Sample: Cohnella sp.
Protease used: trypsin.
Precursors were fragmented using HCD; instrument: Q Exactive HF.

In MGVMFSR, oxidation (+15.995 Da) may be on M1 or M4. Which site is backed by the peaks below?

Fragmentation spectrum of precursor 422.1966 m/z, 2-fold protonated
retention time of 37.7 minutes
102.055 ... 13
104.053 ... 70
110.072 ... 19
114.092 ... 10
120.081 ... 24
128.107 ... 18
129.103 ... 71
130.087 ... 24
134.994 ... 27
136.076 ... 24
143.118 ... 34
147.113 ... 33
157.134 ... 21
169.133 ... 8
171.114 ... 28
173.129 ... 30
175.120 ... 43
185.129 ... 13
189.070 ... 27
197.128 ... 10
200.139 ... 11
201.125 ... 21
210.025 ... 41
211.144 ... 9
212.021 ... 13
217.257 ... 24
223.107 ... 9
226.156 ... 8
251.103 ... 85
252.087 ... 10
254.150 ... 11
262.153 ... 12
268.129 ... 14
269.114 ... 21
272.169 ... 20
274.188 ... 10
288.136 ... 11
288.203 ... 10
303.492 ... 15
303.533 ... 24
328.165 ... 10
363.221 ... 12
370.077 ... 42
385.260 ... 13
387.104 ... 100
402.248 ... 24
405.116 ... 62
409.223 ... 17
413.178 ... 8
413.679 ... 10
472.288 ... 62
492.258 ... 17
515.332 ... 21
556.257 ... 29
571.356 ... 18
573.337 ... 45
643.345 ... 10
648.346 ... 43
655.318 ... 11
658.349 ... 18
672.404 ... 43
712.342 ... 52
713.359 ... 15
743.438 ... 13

b2 at 189.070, y4 at 556.257 and y6 at 712.342: consistent with M4, not with M1. Result: site M4, MGVM[Oxidation]FSR.

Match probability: 0.99
Fragment annotation:
175.120 → y1
262.153 → y2
409.223 → y3
556.257 → y4
655.318 → y5
328.165 → y5^2+
712.342 → y6
189.070 → b2
288.136 → b3
492.258 → y4-64
648.346 → y6-64
413.679 → precursor-17^2+
104.053 → imm(M)
120.081 → imm(F)
Further peaks fit a co-eluting peptide: VATVSLPR [z=2] - b2 171.114, y3 385.260, y4 472.288, y5 571.356, y6 672.404